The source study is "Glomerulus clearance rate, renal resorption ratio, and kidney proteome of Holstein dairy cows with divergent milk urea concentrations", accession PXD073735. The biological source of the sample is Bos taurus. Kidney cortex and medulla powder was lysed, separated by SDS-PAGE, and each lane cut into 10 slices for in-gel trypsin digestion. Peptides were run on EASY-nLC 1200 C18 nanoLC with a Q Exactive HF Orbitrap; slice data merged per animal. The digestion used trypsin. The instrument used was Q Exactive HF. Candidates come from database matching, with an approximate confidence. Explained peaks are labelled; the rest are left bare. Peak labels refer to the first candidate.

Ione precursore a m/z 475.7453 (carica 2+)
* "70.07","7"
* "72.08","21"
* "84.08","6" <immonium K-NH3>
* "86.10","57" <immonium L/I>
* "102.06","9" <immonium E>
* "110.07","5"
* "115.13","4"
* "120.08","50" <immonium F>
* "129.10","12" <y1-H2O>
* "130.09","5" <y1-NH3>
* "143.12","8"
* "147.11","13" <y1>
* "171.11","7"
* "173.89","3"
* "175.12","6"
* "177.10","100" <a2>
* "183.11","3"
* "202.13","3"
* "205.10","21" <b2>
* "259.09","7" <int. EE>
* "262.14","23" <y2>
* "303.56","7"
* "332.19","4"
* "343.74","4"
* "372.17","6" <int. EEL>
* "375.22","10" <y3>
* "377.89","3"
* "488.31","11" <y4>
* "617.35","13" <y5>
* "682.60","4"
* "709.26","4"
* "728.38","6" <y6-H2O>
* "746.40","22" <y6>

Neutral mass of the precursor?
949.476 Da, i.e. (m/z − 1.00728) × 2.

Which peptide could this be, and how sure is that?
GFEELLDK
Certainty: almost certain
Close rivals: nothing close

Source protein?
Solute carrier family 22 member 7 (SLC22A7, A6QLW8), residues 2 to 9.

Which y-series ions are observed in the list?
y1, y2, y3, y4, y5 and y6.